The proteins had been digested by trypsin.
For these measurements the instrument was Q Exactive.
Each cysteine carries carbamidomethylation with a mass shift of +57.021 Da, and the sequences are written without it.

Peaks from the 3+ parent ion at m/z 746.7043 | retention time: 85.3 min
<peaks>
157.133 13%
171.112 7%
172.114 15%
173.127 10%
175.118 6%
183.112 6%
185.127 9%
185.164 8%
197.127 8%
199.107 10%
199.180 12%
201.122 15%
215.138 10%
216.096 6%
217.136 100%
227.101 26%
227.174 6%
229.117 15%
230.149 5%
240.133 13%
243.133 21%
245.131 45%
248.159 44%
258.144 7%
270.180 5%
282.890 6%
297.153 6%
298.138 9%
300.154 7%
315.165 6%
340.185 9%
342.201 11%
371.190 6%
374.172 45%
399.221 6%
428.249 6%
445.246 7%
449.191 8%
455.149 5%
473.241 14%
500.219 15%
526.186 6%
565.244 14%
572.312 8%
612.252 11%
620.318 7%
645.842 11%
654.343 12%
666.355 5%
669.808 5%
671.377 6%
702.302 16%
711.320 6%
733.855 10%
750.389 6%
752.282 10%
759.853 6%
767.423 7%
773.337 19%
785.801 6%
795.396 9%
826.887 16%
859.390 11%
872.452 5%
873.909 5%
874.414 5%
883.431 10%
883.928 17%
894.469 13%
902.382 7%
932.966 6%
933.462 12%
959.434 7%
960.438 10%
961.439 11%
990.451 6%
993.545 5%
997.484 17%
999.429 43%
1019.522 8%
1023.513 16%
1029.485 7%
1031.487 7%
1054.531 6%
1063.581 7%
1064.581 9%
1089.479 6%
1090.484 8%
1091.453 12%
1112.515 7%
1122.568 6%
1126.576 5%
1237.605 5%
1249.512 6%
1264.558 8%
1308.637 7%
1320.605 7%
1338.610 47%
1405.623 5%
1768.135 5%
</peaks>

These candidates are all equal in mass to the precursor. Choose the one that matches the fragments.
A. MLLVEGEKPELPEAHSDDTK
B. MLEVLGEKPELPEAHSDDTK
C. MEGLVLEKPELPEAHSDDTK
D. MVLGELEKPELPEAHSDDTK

B. b and y ions matched to peaks: 15 for A, 19 for B, 12 for C and 12 for D.

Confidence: high, 99%
Fragment annotation: 248.16: y2 +TK | 565.24: y5 +SDD | 702.30: y6 +H | 773.34: y7 +A | 902.38: y8 +E | 999.43: y9 +P | 500.22: y9++ | 1112.52: y10 +L | 1338.61: y12 +PE | 669.81: y12++ | 733.86: y13++ +K | 826.89: y15++ +GE | 883.43: y16++ +L | 932.97: y17++ +V | 997.48: y18++ +E | 245.13: b2 +ML | 374.17: b3 +E | 473.24: b4 +V | 1126.58: b10 | 230.15: y2-H2O | 1320.61: y12-H2O | 217.14: a2 | 445.25: a4 | 171.11: int LG | 199.11: int PE-CO | 201.12: int EV-CO | 215.14: int LE-CO | 227.10: int PE | 229.12: int EV | 240.13: int EK-H2O | 243.13: int LE | 258.14: int EK | 270.18: int VLG | 297.15: int GEK-H2O | 298.14: int PEA | 300.15: int LGE | 315.17: int GEK | 340.19: int PEL | 342.20: int LEV | 399.22: int EVLG | 428.25: int LGEK | 455.15: int HSDD | 883.93: y16++ isotope | 933.46: y17++ isotope